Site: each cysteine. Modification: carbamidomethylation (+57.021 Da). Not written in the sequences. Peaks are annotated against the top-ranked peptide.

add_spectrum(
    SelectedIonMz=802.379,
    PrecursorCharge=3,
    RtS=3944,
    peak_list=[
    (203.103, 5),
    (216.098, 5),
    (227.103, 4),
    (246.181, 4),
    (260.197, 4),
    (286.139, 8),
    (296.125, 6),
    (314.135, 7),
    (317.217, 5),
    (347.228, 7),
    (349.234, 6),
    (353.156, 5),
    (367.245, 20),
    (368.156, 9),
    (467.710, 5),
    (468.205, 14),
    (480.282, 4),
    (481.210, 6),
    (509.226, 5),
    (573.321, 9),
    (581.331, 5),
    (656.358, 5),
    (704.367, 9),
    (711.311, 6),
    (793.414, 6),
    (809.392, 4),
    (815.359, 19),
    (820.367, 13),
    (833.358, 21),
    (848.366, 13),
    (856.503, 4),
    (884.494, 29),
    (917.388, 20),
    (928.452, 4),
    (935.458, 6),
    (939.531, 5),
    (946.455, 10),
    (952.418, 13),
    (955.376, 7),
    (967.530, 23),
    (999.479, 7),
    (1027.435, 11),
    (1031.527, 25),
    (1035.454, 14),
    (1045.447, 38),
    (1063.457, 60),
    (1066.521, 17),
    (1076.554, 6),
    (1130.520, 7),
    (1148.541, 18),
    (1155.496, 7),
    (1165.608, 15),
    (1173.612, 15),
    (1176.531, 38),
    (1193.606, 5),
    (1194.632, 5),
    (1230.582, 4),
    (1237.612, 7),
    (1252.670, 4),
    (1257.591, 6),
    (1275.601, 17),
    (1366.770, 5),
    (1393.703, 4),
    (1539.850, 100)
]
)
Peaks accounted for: a2 (203.103), y2 (246.181), y3 (317.217), internal-HSQ (353.156), b3 (368.156), b8^2 (468.205), y4 (480.282), y5 (581.331), b6 (711.311), a7 (820.367), b7 (848.366), b8-H2O (917.388), y8 (928.452), y9 (999.479), a9 (1035.454), b9-H2O (1045.447), b9 (1063.457), y10-CH4SO (1066.521), y10 (1130.520), a10 (1148.541), b10 (1176.531), b11-H2O (1257.591), b11 (1275.601)
Best candidate: TEHTQNHSQIVMAEAM[Oxidation]TYAVK
Conf.: very strong
Modifications: oxidation on M16
Formula: C101H161N29O35S2
Theoretical neutral mass: 2404.1151 Da
Share of listed intensity explained: 41%
Backbone bonds with an ion: 13 of 20
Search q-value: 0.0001
Residues the ladder does not order: T1-H3, T4-N6, E14-M16, V20-K21
Further peaks fit a co-eluting peptide: LPRPPPPEM[Oxidation]PESLK [z=2] - y2 (260.197), y3 (347.228), b3 (367.245), y5 (573.321), b8 (884.494), y8 (946.455), y11 (1237.612)

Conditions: Sample details: organism: Cuerna striata; material: spermatostyles (pooled from several males); extract: SDS-PAGE gel slice, in-gel tryptic digest; fraction: gel slice 3. Digestion protease: trypsin. Data acquired on Orbitrap Fusion Lumos.